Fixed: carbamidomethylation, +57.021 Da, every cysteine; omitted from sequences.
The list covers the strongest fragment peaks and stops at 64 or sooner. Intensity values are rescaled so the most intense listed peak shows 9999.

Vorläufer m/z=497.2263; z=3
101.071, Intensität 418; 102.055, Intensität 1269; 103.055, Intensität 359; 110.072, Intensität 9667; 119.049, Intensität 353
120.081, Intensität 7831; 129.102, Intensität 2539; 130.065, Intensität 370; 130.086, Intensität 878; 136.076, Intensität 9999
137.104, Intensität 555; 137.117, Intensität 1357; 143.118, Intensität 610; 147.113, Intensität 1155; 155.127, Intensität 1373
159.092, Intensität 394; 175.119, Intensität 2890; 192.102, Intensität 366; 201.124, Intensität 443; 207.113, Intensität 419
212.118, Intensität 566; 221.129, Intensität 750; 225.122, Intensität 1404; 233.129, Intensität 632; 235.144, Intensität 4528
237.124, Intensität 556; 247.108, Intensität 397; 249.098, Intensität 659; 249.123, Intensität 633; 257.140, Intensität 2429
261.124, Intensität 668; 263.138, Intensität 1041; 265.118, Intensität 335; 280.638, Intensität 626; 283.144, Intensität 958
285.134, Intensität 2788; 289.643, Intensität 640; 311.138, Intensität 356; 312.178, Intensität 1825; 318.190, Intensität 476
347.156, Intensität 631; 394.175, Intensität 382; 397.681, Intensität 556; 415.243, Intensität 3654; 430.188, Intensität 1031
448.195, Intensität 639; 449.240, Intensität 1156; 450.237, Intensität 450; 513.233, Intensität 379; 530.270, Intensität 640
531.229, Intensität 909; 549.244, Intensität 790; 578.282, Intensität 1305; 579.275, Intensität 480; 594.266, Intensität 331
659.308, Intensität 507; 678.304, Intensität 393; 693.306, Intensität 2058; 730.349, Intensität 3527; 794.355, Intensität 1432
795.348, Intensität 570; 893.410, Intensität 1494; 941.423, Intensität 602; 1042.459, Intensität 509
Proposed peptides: {"HFYTFTN[Deamidated]EHHR": "confident"}
Mods: deamidation on N7 | Molecular formula: C68H88N20O19 | Precursor error: +2.4 ppm | Matched intensity: 65% | Source protein: Exosome complex exonuclease RRP44 (DIS3, Q9Y2L1) | Location: 119-129 | Organism: Homo sapiens | Observed mass: 1488.657 Da | Order not shown by the fragments: H1-F2
Peak assignments:
E immonium	102.055
H immonium	110.072
F immonium	120.081
Y immonium	136.076
y1	175.119
int(TF-CO)	221.129
y3(2+)	225.122
int(YT-CO)	237.124
int(YT-H2O)	247.108
int(TF)	249.123
a2	257.140
int(YT)	265.118
y4-H2O(2+)	280.638
int(FY-CO)	283.144
b2	285.134
y4(2+)	289.643
int(FY)	311.138
y2	312.178
y5(2+)	347.156
y6(2+)	397.681
b3-H2O	430.188
b3	448.195
y3	449.240
y8-NH3(2+)	513.233
b4-H2O	531.229
b4	549.244
y4	578.282
y9-H2O(2+)	594.266
b5-H2O	678.304
y5	693.306
y6	794.355
y7	941.423
y8	1042.459

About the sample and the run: The sample analysed here came from Homo sapiens. Sample conditions: material: formalin-fixed paraffin-embedded tumor tissue; clinical group: diffuse large B-cell lymphoma; mixed: patient tumor and super-SILAC cell line standard; extract: tryptic peptides, strong anion exchange fractionation. Protein cleavage by trypsin. Method used for fragmentation: HCD.